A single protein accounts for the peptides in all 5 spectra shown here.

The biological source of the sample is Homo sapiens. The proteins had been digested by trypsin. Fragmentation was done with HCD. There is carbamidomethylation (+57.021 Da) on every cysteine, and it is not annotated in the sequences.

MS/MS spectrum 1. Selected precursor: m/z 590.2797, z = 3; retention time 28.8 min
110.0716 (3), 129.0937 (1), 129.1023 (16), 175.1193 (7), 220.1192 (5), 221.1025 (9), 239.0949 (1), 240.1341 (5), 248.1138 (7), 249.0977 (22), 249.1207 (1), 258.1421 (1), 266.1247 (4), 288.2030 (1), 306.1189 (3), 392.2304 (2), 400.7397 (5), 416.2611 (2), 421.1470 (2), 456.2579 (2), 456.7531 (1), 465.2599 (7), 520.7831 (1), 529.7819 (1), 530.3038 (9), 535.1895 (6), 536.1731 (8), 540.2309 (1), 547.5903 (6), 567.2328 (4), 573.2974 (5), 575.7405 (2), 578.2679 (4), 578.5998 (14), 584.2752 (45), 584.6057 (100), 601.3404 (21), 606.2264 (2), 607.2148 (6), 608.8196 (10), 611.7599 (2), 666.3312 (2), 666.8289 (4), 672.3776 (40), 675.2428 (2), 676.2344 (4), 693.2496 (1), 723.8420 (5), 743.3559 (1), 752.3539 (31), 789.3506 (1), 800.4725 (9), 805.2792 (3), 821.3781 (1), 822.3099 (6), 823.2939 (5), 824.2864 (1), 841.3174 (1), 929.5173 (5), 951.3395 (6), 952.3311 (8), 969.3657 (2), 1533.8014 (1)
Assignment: QHGDDASEEKAANQIR
Chance of being right: 99%
Marked peaks: 175.12 y1+, 288.20 y2+, 416.26 y3+, 530.30 y4+, 601.34 y5+, 672.38 y6+, 800.47 y7+, 400.74 y7++, 929.52 y8+, 465.26 y8++, 529.78 y9++, 573.30 y10++, 608.82 y11++, 666.33 y12++, 723.84 y13++, 752.35 y14++, 547.59 y15+++, 266.12 b2+, 392.23 y7-NH3++, 456.26 y8-H2O++, 743.36 y14-H2O++, 248.11 b2-H2O+, 249.10 b2-NH3+, 306.12 b3-NH3+, 421.15 b4-NH3+, 535.19 b5-H2O+, 536.17 b5-NH3+, 606.23 b6-H2O+, 607.21 b6-NH3+, 951.34 b9-H2O+, 952.33 b9-NH3+, 575.74 b11-H2O++, 789.35 b15-NH3++, 584.28 parent-H2O+++, 584.61 parent-NH3+++, 240.13 int. EK-H2O, 258.14 int. EK, 110.07 Imm-H

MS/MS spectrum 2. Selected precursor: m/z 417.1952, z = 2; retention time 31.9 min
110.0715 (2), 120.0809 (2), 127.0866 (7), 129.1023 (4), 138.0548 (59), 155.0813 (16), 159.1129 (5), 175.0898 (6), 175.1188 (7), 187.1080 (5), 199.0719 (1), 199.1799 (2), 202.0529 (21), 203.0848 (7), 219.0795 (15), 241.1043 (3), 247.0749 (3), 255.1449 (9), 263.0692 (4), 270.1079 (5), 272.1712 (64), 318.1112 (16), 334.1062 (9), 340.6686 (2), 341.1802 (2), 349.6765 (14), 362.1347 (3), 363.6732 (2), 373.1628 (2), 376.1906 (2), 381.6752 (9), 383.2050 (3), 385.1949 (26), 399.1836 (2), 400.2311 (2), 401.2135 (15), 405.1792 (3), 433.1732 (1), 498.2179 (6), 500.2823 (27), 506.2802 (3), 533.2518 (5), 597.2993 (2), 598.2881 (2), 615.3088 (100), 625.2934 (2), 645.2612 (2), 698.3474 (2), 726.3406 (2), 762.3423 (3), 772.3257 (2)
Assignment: AM[Oxidation]DVEPR
Chance of being right: 99%
Marked peaks: 175.12 y1+, 272.17 y2+, 401.21 y3+, 500.28 y4+, 615.31 y5+, 762.34 y6+, 381.68 y6++, 219.08 b2+, 334.11 b3+, 433.17 b4+, 255.14 y2-NH3+, 383.21 y3-H2O+, 597.30 y5-H2O+, 598.29 y5-NH3+, 698.35 y6-CH4SO+, 349.68 y6-CH4SO++, 373.16 y6-NH3++, 155.08 b2-CH4SO+, 270.11 b3-CH4SO+, 498.22 b5-CH4SO+, 405.18 a4+, 385.19 parent-CH4SO++, 263.07 int. M[Oxidation]D, 362.13 int. M[Oxidation]DV

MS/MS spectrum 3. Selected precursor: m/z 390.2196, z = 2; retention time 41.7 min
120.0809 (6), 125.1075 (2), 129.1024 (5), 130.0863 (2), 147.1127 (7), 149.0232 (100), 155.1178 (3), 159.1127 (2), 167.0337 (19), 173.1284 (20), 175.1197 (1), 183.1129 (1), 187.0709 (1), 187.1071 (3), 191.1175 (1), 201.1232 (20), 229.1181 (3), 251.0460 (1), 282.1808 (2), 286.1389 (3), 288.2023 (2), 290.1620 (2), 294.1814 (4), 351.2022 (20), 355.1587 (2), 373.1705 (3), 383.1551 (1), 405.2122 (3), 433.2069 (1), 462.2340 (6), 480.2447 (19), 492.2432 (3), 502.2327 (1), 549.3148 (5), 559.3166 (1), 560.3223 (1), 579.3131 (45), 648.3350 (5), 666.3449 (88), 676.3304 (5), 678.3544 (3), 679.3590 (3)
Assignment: LSVQ[Deamidated]GFK
Chance of being right: 99%
Marked peaks: 147.11 y1+, 294.18 y2+, 351.20 y3+, 480.24 y4+, 579.31 y5+, 290.16 y5++, 666.34 y6+, 201.12 b2+, 129.10 y1-H2O+, 130.09 y1-NH3+, 462.23 y4-H2O+, 648.34 y6-H2O+, 183.11 b2-H2O+, 282.18 b3-H2O+, 173.13 a2+, 159.11 int. SV-CO, 187.07 int. Q[Deamidated]G, 187.11 int. SV, 229.12 int. VQ[Deamidated], 286.14 int. VQ[Deamidated]G, 373.17 int. SVQ[Deamidated]G, 433.21 int. VQ[Deamidated]GF, 120.08 Imm-F

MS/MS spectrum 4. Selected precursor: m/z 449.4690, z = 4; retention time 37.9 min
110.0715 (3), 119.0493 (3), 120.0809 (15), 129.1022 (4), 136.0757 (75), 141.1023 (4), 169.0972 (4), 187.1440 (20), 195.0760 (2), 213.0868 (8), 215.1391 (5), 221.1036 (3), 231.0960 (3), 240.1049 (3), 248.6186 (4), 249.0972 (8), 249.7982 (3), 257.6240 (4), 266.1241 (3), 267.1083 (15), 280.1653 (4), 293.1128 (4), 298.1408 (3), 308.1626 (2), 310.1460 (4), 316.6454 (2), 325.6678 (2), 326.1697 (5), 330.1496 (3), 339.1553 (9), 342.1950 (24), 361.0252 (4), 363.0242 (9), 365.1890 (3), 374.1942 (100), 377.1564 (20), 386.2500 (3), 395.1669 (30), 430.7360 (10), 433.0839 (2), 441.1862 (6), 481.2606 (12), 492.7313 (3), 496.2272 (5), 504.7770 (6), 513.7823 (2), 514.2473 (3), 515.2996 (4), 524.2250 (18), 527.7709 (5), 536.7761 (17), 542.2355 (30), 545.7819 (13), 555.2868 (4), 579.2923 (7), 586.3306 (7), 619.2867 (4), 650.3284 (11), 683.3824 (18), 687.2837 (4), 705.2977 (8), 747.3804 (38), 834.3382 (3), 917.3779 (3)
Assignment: EHQFYETLPAEM[Oxidation]RK
Chance of being right: 99%
Marked peaks: 579.29 y4+, 650.33 y5+, 325.67 y5++, 747.38 y6+, 374.19 y6++, 249.80 y6+++, 430.74 y7++, 481.26 y8++, 545.78 y9++, 267.11 b2+, 395.17 b3+, 542.24 b4+, 705.30 b5+, 834.34 b6+, 129.10 y1-H2O+, 386.25 y3-CH4SO+, 586.33 y5-CH4SO+, 683.38 y6-CH4SO+, 342.20 y6-CH4SO++, 365.19 y6-H2O++, 513.78 y9-CH4SO++, 536.78 y9-H2O++, 249.10 b2-H2O+, 377.16 b3-H2O+, 524.23 b4-H2O+, 687.28 b5-H2O+, 917.38 b7-H2O+, 141.10 int. PA-CO, 169.10 int. PA, 187.14 int. TL-CO, 213.09 int. ET-H2O, 215.14 int. TL, 231.10 int. ET, 266.12 int. HQ, 293.11 int. YE, 298.14 int. PAE, 110.07 Imm-H, 120.08 Imm-F, 136.08 Imm-Y

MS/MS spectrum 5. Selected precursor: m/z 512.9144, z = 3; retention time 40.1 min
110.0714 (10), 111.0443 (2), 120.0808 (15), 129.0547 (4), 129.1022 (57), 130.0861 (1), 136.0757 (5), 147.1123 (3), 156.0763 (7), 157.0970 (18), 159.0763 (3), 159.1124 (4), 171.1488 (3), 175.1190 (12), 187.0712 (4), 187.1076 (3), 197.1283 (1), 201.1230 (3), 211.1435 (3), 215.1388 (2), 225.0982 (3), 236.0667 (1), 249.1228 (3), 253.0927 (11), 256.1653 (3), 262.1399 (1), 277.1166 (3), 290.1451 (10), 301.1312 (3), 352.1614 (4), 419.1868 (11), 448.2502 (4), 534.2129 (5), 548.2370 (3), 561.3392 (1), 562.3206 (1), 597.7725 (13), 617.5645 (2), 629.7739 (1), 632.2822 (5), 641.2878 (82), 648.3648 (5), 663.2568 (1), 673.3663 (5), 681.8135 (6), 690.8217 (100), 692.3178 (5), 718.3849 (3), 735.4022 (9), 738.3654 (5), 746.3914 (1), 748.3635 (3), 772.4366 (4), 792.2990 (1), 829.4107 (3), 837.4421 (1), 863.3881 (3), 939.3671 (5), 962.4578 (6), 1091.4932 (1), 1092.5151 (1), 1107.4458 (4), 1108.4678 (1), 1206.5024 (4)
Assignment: GVVSVRFEEDEDR
Chance of being right: 99%
Marked peaks: 175.12 y1+, 290.15 y2+, 419.19 y3+, 534.21 y4+, 663.26 y5+, 792.30 y6+, 939.37 y7+, 548.24 y8++, 597.77 y9++, 641.29 y10++, 690.82 y11++, 157.10 b2+, 256.17 b3+, 681.81 b12++, 632.28 y10-H2O++, 129.10 a2+, 159.11 int. VS-CO, 187.11 int. VS, 249.12 int. FE-CO, 277.12 int. FE, 120.08 Imm-F

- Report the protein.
  Inositol hexakisphosphate kinase 2 (IP6K2, Q9UHH9).

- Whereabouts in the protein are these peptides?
  AMDVEPR (7-13), EHQFYETLPAEMRK (48-61), GVVSVRFEEDEDR (68-80), QHGDDASEEKAANQIR (227-242), LSVQGFK (280-286).

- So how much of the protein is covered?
  57 of 426 residues (13%).